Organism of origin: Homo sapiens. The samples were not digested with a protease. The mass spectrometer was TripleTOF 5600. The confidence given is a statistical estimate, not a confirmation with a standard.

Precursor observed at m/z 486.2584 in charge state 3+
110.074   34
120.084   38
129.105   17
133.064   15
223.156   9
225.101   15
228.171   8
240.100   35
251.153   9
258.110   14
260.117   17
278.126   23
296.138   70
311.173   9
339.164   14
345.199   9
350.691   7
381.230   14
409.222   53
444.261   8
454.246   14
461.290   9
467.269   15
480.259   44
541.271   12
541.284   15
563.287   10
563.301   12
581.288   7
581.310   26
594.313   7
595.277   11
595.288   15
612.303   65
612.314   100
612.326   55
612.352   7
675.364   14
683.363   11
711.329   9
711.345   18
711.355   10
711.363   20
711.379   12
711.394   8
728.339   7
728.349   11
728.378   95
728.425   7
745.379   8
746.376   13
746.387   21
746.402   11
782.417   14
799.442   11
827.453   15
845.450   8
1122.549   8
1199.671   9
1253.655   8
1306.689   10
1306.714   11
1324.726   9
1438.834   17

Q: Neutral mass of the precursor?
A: 1455.753 Da [(m/z − 1.00728) × 3].

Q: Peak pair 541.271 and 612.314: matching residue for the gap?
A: Gap 71.043: alanine (A), residue mass 71.037.

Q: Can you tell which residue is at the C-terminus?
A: Residue: asparagine (N).

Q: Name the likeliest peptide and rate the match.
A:
1. EQVKNFVASHIAN (99%)

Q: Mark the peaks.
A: 133.06 -> y1+; 454.25 -> y4+; 541.27 -> y5+; 612.31 -> y6+; 711.38 -> y7+; 1199.67 -> y11+; 258.11 -> b2+; 746.39 -> b6+; 845.45 -> b7+; 1253.66 -> b11+; 1324.73 -> b12+; 594.31 -> y6-H2O+; 595.29 -> y6-NH3+; 240.10 -> b2-H2O+; 339.16 -> b3-H2O+; 467.27 -> b4-H2O+; 581.31 -> b5-H2O+; 728.38 -> b6-H2O+; 827.45 -> b7-H2O+; 1122.55 -> b10-H2O+; 1306.69 -> b12-H2O+; 480.26 -> prec-H2O+++; 223.16 -> internal HI-CO; 225.10 -> internal SH; 228.17 -> internal VK; 251.15 -> internal HI; 278.13 -> internal ASH-H2O; 296.14 -> internal ASH; 409.22 -> internal ASHI; 110.07 -> H immonium; 120.08 -> F immonium

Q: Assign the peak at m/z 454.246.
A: m/z 454.246: y4+, the last 4 residues (HIAN), charge 1+.